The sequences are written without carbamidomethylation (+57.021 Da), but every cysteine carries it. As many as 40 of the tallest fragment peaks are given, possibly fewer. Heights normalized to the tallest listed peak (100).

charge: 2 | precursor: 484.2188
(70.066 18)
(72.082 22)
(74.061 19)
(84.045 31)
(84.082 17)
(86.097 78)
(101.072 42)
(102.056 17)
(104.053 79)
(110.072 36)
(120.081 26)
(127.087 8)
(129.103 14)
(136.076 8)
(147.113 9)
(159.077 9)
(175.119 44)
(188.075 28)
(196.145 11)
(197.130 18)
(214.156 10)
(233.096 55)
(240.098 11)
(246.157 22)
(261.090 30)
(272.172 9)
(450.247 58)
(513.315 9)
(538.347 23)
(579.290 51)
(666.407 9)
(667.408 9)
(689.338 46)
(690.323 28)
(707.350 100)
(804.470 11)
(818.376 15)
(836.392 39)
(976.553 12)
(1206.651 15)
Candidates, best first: {"MEQEGFAR": 0.99}
Formula: C40H62N12O14S; Explained intensity: 62%; Bonds covered: 6 of 7; Source protein: Protein FdhE homolog (fdhE, A0A377LQ54); Precursor neutral mass: 966.423 Da
Fragment annotation: 84.045 imm E-18 | 101.072 imm Q | 102.056 imm E | 104.053 imm M | 120.081 imm F | 175.119 y1 | 233.096 a2 | 246.157 y2 | 261.090 b2 | 450.247 y4 | 579.290 y5 | 689.338 y6-18 | 690.323 y6-17 | 707.350 y6 | 818.376 y7-18 | 836.392 y7

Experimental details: Species of origin: Enterobacter cloacae. Sample conditions: strain: ATCC 23355; material: cell lysate; extract: streptavidin enrichment of click-labelled proteins. Proteins were cut into peptides with trypsin. The instrument was Q Exactive Plus. Where isotope peaks gave a fragment's charge, it was converted to its singly charged m/z.